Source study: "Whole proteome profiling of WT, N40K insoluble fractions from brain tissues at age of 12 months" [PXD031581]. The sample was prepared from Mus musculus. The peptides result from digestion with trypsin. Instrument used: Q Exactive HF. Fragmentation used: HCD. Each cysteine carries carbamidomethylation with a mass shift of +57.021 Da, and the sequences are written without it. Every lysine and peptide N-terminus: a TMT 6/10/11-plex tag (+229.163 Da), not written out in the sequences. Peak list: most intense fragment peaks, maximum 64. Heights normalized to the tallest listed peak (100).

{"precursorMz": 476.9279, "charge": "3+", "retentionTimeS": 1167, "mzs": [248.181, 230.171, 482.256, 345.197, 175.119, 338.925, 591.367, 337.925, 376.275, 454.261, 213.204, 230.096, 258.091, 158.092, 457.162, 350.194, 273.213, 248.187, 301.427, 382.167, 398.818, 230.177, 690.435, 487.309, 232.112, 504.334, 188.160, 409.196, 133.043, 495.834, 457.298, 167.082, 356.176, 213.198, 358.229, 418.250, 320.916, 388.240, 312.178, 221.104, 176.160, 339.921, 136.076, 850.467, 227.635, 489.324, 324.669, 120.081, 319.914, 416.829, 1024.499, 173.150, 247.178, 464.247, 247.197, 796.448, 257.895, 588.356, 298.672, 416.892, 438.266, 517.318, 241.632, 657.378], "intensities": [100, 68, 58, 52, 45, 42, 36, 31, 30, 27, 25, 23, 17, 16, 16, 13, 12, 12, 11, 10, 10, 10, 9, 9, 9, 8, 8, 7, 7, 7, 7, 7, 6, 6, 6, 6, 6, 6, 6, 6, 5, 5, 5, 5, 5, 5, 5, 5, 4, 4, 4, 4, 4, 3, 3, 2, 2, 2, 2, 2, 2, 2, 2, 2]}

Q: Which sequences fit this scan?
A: DHPCVSQK - firm

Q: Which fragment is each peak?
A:
immonium C(cam) 133.043
whole tag 230.171
b2(2+) 241.632
b1 345.197
y1 376.275
a2 454.261
b2-H2O 464.247
b2 482.256
y2-NH3 487.309
y2 504.334
y3 591.367
y4 690.435
y5 850.467

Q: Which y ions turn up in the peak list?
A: y1, y2, y3, y4 and y5.

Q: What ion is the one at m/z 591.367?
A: It is y3 at m/z 591.367: the last 3 residues (SQK), charge 1+.